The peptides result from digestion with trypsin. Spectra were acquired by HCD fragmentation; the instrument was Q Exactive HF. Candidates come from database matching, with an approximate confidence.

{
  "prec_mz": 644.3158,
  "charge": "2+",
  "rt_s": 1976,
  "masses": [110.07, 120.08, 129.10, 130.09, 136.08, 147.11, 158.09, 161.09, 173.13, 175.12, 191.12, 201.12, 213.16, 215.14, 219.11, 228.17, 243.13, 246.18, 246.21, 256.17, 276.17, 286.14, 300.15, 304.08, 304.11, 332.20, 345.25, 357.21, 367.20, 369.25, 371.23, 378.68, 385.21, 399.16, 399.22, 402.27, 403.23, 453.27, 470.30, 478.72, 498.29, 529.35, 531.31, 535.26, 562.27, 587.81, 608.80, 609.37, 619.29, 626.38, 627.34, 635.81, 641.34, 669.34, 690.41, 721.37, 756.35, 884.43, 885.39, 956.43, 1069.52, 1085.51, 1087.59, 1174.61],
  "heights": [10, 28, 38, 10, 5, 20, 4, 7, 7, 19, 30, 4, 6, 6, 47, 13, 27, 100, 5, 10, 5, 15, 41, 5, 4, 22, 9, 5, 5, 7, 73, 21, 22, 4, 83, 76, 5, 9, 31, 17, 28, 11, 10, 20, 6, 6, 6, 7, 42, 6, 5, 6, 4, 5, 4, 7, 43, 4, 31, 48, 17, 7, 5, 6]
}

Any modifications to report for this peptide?
Negative.

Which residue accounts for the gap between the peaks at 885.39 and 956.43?
The step is 71.04; alanine (A) has residue mass 71.04 and matches it.

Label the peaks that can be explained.
175.12 [y_1 +R] | 562.27 [y_4 +SWN] | 619.29 [y_5 +G] | 756.35 [y_6 +H] | 378.68 [y_6++] | 885.39 [y_7 +E] | 956.43 [y_8 +A] | 478.72 [y_8++] | 1069.52 [y_9 +I] | 535.26 [y_9++] | 608.80 [y_10++ +F] | 219.11 [b_2 +AF] | 332.20 [b_3 +I] | 403.23 [b_4 +A] | 669.34 [b_6 +EH] | 158.09 [y_1-NH3] | 191.12 [a_2] | 641.34 [a_6] | 110.07 [immonium H] | 120.08 [immonium F]

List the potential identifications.
AFIAEHGSWNR - high, 99%